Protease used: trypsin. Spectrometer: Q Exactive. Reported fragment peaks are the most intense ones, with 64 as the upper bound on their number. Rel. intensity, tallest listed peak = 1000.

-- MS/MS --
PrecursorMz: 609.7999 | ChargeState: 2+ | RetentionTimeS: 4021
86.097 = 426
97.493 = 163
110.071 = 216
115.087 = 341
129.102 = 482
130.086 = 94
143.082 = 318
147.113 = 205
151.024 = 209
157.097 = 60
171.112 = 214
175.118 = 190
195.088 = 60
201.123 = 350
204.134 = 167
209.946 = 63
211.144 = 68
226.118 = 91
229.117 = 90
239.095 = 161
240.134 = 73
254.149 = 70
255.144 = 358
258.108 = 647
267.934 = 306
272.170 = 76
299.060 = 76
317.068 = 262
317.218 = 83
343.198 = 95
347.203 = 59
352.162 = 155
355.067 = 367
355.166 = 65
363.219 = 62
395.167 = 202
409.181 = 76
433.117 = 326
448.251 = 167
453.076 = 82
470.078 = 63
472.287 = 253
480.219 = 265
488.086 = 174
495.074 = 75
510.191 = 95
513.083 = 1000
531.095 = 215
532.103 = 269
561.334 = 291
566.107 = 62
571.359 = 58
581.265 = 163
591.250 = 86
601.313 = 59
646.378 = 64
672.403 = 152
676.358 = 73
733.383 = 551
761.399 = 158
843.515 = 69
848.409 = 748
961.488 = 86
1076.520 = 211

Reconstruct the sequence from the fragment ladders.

Given a precursor m/z of 609.7999 and a charge of 2+, the neutral mass equals 1217.585 Da.

The y-ion series, read from the C-terminus, with a start of 19.018 (water plus a proton):
y1 175.118: +156.100 = R
y3 347.203: +172.085 = maybe A + T; order not shown
y4 448.251: +101.048 = T
y5 561.334: +113.083 = L/I
y6 676.358: +115.024 = D
y7 733.383: +57.025 = G
y8 848.409: +115.026 = D
y9 961.488: +113.079 = L/I
y10 1076.520: +115.032 = D
MH+ - last y ion: 142.07 = maybe A + A

Starting from a proton (1.007), the b series reads from the N-terminus:
b2 143.082: +142.075 = maybe A + A
b3 258.108: +115.026 = D

Putting the steps together: [142.075 Da]DLDGDLT[172.085 Da]R. This is not a full sequence. Mass does not tell L from I, so L stands for either.

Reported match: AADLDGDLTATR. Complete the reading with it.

142.075 Da is AA, whose residues add up to 142.074.
172.085 Da is AT, whose residues add up to 172.085.
Whole peptide: calculated 1217.589 Da, measured 1217.585.

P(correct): 0.99
Peak labels: {"86.097": "imm L/I", "115.087": "a2", "143.082": "b2", "175.118": "y1", "258.108": "b3", "347.203": "y3", "448.251": "y4", "561.334": "y5", "676.358": "y6", "733.383": "y7", "848.409": "y8", "961.488": "y9", "1076.520": "y10"}